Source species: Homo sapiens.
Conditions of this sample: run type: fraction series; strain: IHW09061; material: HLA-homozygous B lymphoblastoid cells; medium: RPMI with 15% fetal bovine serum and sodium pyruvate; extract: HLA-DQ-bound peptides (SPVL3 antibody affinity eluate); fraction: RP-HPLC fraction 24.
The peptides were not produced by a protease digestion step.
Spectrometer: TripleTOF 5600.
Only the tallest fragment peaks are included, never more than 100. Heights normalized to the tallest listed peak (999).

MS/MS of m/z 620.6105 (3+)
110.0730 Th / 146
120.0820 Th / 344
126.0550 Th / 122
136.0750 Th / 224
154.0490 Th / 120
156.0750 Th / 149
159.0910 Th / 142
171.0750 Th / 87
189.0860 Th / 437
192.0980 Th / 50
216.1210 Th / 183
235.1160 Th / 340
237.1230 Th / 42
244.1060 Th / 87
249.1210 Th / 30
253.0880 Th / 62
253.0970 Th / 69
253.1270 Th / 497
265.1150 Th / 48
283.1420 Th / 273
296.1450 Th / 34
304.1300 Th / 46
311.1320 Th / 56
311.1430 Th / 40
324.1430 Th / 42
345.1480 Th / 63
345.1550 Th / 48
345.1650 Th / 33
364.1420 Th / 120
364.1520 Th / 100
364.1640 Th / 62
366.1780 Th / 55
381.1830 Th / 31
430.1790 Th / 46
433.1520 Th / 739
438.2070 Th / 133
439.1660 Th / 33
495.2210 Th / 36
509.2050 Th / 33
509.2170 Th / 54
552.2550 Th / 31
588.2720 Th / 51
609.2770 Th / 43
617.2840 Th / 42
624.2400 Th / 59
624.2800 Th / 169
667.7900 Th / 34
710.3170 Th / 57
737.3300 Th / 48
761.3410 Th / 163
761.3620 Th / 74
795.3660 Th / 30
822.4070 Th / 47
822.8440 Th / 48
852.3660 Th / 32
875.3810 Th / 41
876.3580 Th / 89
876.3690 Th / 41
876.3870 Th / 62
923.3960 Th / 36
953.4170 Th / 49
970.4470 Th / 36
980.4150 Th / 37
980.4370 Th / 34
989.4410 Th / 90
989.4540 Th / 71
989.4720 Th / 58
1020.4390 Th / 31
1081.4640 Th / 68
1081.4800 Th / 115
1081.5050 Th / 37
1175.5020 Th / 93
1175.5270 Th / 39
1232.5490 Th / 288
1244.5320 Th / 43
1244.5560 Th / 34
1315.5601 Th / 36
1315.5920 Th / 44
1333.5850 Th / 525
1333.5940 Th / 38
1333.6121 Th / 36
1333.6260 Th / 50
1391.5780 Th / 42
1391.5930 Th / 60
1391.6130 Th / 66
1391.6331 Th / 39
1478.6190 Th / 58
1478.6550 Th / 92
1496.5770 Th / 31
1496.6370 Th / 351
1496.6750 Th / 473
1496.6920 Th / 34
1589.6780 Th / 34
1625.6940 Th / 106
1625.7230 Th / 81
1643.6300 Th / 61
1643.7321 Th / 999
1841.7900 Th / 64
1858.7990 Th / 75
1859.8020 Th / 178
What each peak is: y1 +H = 156.0750; y2 +P = 253.1270; y3 +Q = 381.1830; y4 +G = 438.2070; y5 +W = 624.2800; y6 +H = 761.3410; y7 +D = 876.3690; y8 +L = 989.4540; y8^2 = 495.2210; y9 +W = 1175.5270; y9^2 = 588.2720; y10 +G = 1232.5490; y11 +T = 1333.6121; y12 +Y = 1496.6750; y13 +F = 1643.7321; b3 +SEF = 364.1520; y2-H2O = 235.1160; y3-NH3 = 364.1640; y5-NH3^2 = 304.1300; y7-NH3^2 = 430.1790; y11-H2O = 1315.5920; y12-H2O = 1478.6550; y13-H2O = 1625.7230; b4-H2O = 509.2050; b9-H2O = 1081.4640; b13-H2O = 1589.6780; a2 = 189.0860; precursor = 1859.8020; int(YT-CO) = 237.1230; int(GW) = 244.1060; int(YT) = 265.1150; int(HW) = 324.1430; int(TGW) = 345.1550; int(DHW) = 439.1660; int(WLDH) = 552.2550; immonium H = 110.0730; immonium F = 120.0820; immonium Y = 136.0750; immonium W = 159.0910
Assignment: SEFYTGWLDHWGQPH
Est. probability: 99%
Also possible: -
Mods: none; Formula: C88H110N22O24; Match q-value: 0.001; Source protein: Beta-galactosidase (GLB1, P16278); Location: 267-281; Observed mass: 1858.810 Da; Residues whose order the peaks leave open: S1-E2